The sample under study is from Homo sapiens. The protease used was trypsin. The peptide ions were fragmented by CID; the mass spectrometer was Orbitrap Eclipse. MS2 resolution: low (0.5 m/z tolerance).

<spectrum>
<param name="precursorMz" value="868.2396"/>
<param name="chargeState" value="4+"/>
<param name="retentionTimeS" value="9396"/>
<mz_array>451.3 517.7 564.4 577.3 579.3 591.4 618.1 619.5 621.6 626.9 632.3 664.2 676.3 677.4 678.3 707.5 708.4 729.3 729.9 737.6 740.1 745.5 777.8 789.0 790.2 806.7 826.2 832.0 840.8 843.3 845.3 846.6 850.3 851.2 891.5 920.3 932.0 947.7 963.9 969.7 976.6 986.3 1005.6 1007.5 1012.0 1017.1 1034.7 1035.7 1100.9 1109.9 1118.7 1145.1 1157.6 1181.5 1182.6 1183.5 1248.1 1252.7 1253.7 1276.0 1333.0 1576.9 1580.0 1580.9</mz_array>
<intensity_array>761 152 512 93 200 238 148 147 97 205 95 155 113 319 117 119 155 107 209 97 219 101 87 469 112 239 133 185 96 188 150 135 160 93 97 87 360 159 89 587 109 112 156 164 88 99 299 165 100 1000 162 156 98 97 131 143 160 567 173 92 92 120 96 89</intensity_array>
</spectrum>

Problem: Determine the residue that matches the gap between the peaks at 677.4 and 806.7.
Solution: The residue mass of glutamate (E) is 129.0, which matches the gap of 129.3.

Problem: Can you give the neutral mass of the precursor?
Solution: M = (m/z − 1.00728) × 4 = 3468.929 Da.

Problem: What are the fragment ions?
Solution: 451.3 = y1; 564.4 = y2; 591.4 = a3 or b9++; 619.5 = b3; 676.3 = b4; 677.4 = y3; 678.3 = y3 M+1; 789.0 = b13++; 806.7 = y4; 947.7 = y11++; 976.6 = y6; 1034.7 = b8; 1035.7 = b8 M+1; 1109.9 = y14++; 1145.1 = y15++; 1181.5 = b9; 1183.5 = b17++; 1252.7 = b10; 1253.7 = b10 M+1; 1276.0 = y18++; 1333.0 = b20++; 1576.9 = b13

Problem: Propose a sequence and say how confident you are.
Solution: [TMTpro]-TNVGDEGGFAPNILENK[TMTpro]EGLELLK[TMTpro]
Reliability: 99%

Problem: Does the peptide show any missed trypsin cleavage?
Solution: 1; cleavage was missed after K17.